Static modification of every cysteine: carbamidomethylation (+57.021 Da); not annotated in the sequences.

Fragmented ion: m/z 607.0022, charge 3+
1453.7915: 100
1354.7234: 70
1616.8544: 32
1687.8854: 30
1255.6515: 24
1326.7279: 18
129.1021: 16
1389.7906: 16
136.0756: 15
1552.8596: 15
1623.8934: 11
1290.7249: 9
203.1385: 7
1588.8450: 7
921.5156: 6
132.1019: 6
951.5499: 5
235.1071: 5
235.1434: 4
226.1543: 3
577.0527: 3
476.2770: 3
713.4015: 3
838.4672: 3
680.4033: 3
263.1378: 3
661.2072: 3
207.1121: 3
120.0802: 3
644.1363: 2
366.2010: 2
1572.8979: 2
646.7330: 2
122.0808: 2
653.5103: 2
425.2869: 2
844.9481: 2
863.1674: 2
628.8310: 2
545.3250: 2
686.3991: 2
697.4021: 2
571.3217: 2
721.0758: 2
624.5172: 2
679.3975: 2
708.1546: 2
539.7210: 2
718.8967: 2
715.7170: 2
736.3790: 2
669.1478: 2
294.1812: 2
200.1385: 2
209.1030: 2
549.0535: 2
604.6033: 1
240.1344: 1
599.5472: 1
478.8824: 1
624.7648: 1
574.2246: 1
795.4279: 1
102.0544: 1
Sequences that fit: {"HAKRKTVTAM[+15.9949]DVVYAL": 0.90}
PTMs: oxidation on M10 | Molecular formula: C80H135N23O23S | Precursor error: +1.4 ppm | Explained intensity: 77% | Backbone bonds with an ion: 6 of 15 | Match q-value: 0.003 | Protein match: Histone H4 (H4C1, P62805) | Organism: Homo sapiens | Precursor neutral mass: 1817.985 Da | Order not fixed by the main ion series: H1-A2, K3-D11
Peak annotations:
1453.7915 → b13
1354.7234 → b12
1616.8544 → b14
1687.8854 → b15
1255.6515 → b11
1326.7279 → a12
1389.7906 → b13-CH4SO
136.0756 → imm. Y
1552.8596 → b14-CH4SO
1623.8934 → b15-CH4SO
1290.7249 → b12-CH4SO
203.1385 → y2
132.1019 → y1
235.1071 → int YA
235.1434 → int VY-CO
476.2770 → b4-NH3
263.1378 → int VY
207.1121 → int YA-CO
366.2010 → y3
200.1385 → int AK
209.1030 → b2

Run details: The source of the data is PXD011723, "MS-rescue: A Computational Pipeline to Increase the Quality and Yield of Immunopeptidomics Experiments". Sample origin: Homo sapiens. The sample: strain: Jurkat; material: cells; health: T-cell acute lymphoblastic leukemia; treatment: lysis with sodium deoxycholate; dose: 0.25% (w/v); extract: HLA class I immunoprecipitation (W6/32); fraction: pooled odd fractions. Undigested sample; no protease applied. Mass spectrometer: Orbitrap Fusion Lumos.